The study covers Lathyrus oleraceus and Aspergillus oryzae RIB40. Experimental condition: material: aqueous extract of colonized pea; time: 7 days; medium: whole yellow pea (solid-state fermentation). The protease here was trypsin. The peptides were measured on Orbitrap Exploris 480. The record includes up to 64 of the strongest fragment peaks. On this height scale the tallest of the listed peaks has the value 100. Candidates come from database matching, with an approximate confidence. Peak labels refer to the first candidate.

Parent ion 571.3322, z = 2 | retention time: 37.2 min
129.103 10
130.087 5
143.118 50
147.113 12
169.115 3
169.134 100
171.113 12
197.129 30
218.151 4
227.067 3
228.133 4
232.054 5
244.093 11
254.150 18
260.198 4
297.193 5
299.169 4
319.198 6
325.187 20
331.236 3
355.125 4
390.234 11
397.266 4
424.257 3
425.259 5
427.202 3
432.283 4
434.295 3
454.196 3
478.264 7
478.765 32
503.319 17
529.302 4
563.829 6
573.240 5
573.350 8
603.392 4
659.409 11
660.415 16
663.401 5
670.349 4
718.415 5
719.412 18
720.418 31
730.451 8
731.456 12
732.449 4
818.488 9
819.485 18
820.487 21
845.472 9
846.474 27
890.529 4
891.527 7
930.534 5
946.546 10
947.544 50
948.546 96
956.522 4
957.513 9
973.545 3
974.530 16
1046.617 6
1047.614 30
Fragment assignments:
147.113,y1
260.198,y2
331.236,y3
432.283,y4
503.319,y5
718.415,y8
197.129,b2
254.150,b3
325.187,b4
424.257,b5
129.103,y1-H2O
130.087,y1-NH3
169.134,a2
297.193,a4
228.133,internal-VGA
Possible identities:
* PVGAVGSAATALK, 99%
Precursor error: -0.4 ppm; Share of listed intensity explained: 28%; Cleavages seen: 9 of 12; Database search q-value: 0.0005; From protein: Catalase B (catB, Q877A8); Location: 671-683; Organism: Aspergillus oryzae; Precursor neutral mass: 1140.650 Da; Stretches of unproven order: P1-V2, G6-A8